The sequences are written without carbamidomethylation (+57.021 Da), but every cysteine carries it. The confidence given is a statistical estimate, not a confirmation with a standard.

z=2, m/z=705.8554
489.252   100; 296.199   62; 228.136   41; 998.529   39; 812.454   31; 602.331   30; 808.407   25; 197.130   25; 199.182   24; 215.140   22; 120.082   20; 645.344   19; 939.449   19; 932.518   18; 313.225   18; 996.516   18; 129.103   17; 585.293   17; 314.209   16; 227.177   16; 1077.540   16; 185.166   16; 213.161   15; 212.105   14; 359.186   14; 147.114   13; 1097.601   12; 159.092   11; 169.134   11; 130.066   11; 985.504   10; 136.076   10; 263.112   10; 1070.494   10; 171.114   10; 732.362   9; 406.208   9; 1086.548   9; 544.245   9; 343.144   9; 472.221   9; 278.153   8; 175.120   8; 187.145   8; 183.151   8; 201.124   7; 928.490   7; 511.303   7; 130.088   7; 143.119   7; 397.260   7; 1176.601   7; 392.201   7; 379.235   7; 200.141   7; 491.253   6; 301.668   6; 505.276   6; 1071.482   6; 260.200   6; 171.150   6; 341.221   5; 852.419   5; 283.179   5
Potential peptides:
* IGGLMMYGVPNMK (0.99)
Mods: none; Precursor error: +6.6 ppm; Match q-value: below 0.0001; Neutral mass: 1409.696 Da; Residues the ladder does not order: I1-G2, G8-V9
Assigned peaks:
489.252   100 y4; 296.199   62 ?; 228.136   41 b3; 998.529   39 ?; 812.454   31 ?; 602.331   30 ?; 808.407   25 y7; 197.130   25 ?; 199.182   24 ?; 215.140   22 ?; 120.082   20 ?; 645.344   19 y6; 939.449   19 y8; 932.518   18 ?; 313.225   18 a4; 996.516   18 ?; 129.103   17 y1-H2O; 585.293   17 b6-H2O; 314.209   16 ?; 227.177   16 ?; 1077.540   16 ?; 185.166   16 ?; 213.161   15 ?; 212.105   14 ?; 359.186   14 ?; 147.114   13 y1; 1097.601   12 ?; 159.092   11 ?; 169.134   11 ?; 130.066   11 ?; 985.504   10 ?; 136.076   10 imm(Y); 263.112   10 ?; 1070.494   10 y9; 171.114   10 b2; 732.362   9 ?; 406.208   9 ?; 1086.548   9 ?; 544.245   9 ?; 343.144   9 internal PNM; 472.221   9 y4-NH3; 278.153   8 y2; 175.120   8 ?; 187.145   8 ?; 183.151   8 ?; 201.124   7 ?; 928.490   7 ?; 511.303   7 ?; 130.088   7 y1-NH3; 143.119   7 a2; 397.260   7 ?; 1176.601   7 ?; 392.201   7 y3; 379.235   7 ?; 200.141   7 a3; 491.253   6 ?; 301.668   6 ?; 505.276   6 ?; 1071.482   6 ?; 260.200   6 ?; 171.150   6 ?; 341.221   5 b4; 852.419   5 ?; 283.179   5 ?

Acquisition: Material from Arabidopsis thaliana was analysed. The sample: strain: Col-0; genotype: wild type; material: seedlings (cotyledons); treatment: lincomycin; time: 6 days after sowing; extract: soluble protein fraction. The peptides result from digestion with trypsin. These spectra were measured on Q Exactive.